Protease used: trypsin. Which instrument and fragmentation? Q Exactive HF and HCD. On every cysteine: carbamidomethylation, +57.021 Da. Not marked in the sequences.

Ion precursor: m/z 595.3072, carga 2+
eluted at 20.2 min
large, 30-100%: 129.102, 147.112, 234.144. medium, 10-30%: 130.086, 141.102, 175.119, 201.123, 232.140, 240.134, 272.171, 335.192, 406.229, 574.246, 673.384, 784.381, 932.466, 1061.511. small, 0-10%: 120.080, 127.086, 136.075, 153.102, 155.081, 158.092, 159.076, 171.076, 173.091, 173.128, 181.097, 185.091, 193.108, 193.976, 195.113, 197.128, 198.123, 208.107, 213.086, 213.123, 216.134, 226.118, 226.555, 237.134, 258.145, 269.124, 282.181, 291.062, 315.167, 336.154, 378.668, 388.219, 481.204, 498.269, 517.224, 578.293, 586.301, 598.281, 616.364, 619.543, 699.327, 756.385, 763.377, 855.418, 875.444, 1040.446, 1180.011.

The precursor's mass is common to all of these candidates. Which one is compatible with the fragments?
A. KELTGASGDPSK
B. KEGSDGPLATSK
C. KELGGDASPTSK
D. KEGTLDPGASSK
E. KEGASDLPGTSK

Pick B, KEGSDGPLATSK. Ion types: b and y; matched: 5 for A, 16 for B, 7 for C, 7 for D and 9 for E.

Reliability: 0.99
Fragment assignments:
| m/z | ion |
|---|---|
| 127.086 | int GP-CO |
| 129.102 | y1-H2O |
| 130.086 | y1-NH3 |
| 147.112 | y1 |
| 155.081 | int GP |
| 173.091 | int AT |
| 216.134 | y2-H2O |
| 234.144 | y2 |
| 240.134 | b2-H2O |
| 258.145 | b2 |
| 282.181 | int PLA |
| 315.167 | b3 |
| 335.192 | y3 |
| 336.154 | b7²⁺ |
| 388.219 | y4-H2O |
| 406.229 | y4 |
| 517.224 | b5 |
| 574.246 | b6 |
| 586.301 | prec-H2O²⁺ |
| 616.364 | y6 |
| 673.384 | y7 |
| 756.385 | a8 |
| 784.381 | b8 |
| 855.418 | b9 |
| 875.444 | y9 |
| 932.466 | y10 |
| 1061.511 | y11 |